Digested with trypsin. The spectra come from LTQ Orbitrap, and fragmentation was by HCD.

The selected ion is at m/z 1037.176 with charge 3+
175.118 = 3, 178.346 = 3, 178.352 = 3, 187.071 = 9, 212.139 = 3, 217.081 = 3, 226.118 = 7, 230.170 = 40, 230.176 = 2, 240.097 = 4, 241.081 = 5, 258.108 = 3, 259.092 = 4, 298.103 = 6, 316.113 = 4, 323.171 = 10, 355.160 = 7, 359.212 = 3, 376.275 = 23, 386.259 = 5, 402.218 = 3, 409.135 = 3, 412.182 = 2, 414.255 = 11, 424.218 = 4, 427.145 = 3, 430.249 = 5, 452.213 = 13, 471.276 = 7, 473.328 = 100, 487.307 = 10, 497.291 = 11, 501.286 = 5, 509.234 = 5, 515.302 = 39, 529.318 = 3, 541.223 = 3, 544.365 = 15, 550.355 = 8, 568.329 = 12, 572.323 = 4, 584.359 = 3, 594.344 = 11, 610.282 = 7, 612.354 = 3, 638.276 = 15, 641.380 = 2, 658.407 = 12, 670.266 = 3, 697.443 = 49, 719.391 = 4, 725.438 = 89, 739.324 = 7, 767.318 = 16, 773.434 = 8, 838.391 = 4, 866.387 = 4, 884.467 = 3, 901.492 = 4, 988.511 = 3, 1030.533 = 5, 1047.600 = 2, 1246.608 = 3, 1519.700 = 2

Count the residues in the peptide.
25 residues.

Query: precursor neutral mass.
3108.506 Da, i.e. (m/z − 1.00728) × 3.

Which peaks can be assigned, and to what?
376.275 y1
473.328 y2
544.365 y3
658.407 y4
773.434 y5
901.492 y6
1030.533 y7
1246.608 y9
1519.700 y12
414.255 b2
515.302 b3
612.354 b4
725.438 b5
1047.600 b8
641.380 y4-NH3
884.467 y6-NH3
497.291 b3-H2O
594.344 b4-H2O
386.259 a2
487.307 a3
584.359 a4
697.443 a5
187.071 internal-EG
217.081 internal-ES
226.118 internal-PQ
240.097 internal-QE-H2O
241.081 internal-EE-H2O
258.108 internal-QE
259.092 internal-EE
298.103 internal-EGE-H2O
316.113 internal-EGE
323.171 internal-PPQ
355.160 internal-PQE
412.182 internal-PQEG
452.213 internal-PPQE
509.234 internal-PPQEG
541.223 internal-PQEGE
638.276 internal-PPQEGE
670.266 internal-PQEGEE
230.170 cleaved tag

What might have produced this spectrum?
[+229.1629]-PSTPIPPQEGEEVGESSEEQDNAPK[+229.1629]
Reliability: high, 99%

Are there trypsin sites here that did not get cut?
The peptide contains none.

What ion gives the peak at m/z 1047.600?
Peak m/z 1047.600 -> b8: the first 8 residues (PSTPIPPQ), charge 1+.